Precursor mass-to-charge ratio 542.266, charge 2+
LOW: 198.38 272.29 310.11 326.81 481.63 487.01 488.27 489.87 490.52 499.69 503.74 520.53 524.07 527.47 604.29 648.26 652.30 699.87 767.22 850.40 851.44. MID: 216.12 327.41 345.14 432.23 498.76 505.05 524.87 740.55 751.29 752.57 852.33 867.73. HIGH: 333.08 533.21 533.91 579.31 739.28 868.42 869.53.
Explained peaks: y3 (333.08), y4 (432.23), y5 (579.31), y6 (739.28), y7 (868.42), y8++ (498.76), b2 (216.12), b3 (345.14), b4 (505.05), b5 (652.30), b6 (751.29), b7 (852.33), y7-H2O (850.40), b4-NH3 (488.27), precursor-H2O++ (533.21), y7 isotope (869.53)
Candidate sequences: {"SKEC(cam)FVTGR": "99%"}
Molecular formula: C45H74N14O15S
Calculated mass: 1082.5179 Da
Intensity explained: 71%
Cleavages seen: 7 of 8
From protein: Large ribosomal subunit protein bL28 (rpmB, A0A2T5IAH3)
Organism: Trichococcus patagoniensis
Observed mass: 1082.517 Da

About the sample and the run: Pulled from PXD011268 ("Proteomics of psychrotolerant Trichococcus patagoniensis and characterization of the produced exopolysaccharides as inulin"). The sample material stems from Trichococcus patagoniensis. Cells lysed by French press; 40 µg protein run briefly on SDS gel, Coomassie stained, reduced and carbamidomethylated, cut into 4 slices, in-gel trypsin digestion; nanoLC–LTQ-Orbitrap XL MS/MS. Sample conditions: strain: DSM 18806T; material: cells; treatment: growth at 30 °C; extract: French press lysate, in-gel tryptic digest; fraction: gel slice d. Proteolysis was carried out with trypsin. The fragments were produced by CID. Fragment tolerance: 0.5 m/z.